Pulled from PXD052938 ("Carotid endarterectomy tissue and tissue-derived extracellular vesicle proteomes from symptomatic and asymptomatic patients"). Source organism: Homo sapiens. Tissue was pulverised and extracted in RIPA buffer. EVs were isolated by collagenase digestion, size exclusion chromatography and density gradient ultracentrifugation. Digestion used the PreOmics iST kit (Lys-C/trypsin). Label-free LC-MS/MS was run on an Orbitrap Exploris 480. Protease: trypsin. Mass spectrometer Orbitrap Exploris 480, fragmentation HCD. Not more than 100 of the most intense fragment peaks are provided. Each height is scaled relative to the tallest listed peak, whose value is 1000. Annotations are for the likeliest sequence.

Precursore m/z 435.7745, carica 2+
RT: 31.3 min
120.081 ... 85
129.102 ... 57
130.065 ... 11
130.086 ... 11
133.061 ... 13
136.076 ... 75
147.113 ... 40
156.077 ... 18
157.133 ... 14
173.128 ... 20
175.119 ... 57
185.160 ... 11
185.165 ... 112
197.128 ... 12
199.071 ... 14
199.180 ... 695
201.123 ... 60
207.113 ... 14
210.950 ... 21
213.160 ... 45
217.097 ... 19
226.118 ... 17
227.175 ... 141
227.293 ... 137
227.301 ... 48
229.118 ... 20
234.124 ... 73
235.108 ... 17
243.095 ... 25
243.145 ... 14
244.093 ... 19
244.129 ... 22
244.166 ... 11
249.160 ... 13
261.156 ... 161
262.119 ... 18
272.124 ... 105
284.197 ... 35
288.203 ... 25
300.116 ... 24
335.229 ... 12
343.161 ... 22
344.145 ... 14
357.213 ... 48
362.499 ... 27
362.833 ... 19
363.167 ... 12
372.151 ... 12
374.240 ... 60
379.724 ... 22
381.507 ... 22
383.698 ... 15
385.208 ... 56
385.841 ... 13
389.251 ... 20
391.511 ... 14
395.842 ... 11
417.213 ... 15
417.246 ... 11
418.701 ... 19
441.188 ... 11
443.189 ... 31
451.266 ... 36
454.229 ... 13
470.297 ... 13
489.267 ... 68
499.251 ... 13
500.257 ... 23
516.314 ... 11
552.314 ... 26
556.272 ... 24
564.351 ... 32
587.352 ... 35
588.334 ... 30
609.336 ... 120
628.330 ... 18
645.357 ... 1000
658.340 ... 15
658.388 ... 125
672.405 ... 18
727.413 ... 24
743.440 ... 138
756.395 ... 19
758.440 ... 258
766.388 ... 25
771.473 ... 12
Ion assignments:
| m/z | ion |
|---|---|
| 175.119 | y1 |
| 288.203 | y2 |
| 417.246 | y3 |
| 516.314 | y4 |
| 587.352 | y5 |
| 658.388 | y6 |
| 771.473 | y7 |
| 213.160 | b2 |
| 284.197 | b3 |
| 185.165 | a2 |
Candidate: VLAAVEIR 0.90
Molecular formula: C39H71N11O11; Error: +1.1 ppm; Explained intensity: 10%; Taxon: Homo sapiens; Termini: one end was not made by the enzyme; Residues the ladder does not order: none